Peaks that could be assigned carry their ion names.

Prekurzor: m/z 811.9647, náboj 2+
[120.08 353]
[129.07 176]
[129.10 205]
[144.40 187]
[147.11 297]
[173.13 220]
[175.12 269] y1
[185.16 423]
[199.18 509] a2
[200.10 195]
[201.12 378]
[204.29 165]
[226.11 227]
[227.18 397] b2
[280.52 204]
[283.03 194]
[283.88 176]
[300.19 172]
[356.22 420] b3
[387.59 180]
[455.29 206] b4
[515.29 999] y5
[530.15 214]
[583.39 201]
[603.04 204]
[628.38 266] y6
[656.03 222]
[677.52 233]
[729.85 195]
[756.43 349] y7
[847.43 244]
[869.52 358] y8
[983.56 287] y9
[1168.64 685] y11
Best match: IIEVGQNLQIPSGVR
Certainty: firm
Modified residues: none
Elemental formula: C71H123N21O22
Error: -0.2 ppm
Explained intensity: 47%
Bonds covered: 9 of 14
Protein's organism: Sparus aurata
Observed mass: 1621.915 Da

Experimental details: Sample from Sparus aurata. The sample: material: liver; trial: net handling; time: 45 days. Digest: trypsin. The instrument was Q Exactive.